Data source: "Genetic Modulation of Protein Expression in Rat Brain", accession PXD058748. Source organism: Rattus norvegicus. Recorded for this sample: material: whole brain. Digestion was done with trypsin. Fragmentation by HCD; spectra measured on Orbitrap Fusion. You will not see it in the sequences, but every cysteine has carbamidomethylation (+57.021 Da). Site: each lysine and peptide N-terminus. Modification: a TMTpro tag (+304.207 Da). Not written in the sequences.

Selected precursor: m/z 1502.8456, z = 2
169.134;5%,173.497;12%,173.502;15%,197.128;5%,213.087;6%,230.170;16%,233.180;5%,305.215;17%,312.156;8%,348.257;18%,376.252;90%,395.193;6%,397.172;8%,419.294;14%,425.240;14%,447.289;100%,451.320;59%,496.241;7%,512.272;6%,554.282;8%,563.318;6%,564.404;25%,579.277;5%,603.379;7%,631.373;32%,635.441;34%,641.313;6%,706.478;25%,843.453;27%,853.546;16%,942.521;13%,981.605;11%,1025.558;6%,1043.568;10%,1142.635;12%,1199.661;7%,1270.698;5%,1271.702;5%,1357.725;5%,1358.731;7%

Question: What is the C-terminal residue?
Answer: Lysine, K.

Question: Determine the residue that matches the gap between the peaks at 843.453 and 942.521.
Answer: Delta = 99.068; match: valine (V) (residue mass 99.068).

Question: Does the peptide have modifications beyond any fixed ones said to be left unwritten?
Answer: No modifications to list.

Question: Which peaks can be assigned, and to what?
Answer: 451.320 is y1 +K; 564.404 is y2 +L; 635.441 is y3 +A; 706.478 is y4 +A; 853.546 is y5 +F; 981.605 is y6 +Q; 376.252 is b1 +A; 447.289 is b2 +A; 631.373 is b4 +PS; 843.453 is b6 +PD; 942.521 is b7 +V; 1043.568 is b8 +T; 1142.635 is b9 +V; 1199.661 is b10 +G; 1270.698 is b11 +A; 1357.725 is b12 +S; 1025.558 is b8-H2O; 348.257 is a1; 419.294 is a2; 603.379 is a4; 169.134 is internal PV-CO; 197.128 is internal PV; 213.087 is internal PD; 312.156 is internal PDV; 397.172 is internal PSPD; 425.240 is internal PVLD; 496.241 is internal PSPDV; 512.272 is internal PDVTV; 554.282 is internal PVLDE; 305.215 is cleaved tag; 1271.702 is b11 iso1; 1358.731 is b12 iso1

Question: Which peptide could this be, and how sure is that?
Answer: AAPSPDVTVGASPVLDEIQFAALK - 0.99

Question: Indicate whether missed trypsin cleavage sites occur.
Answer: None.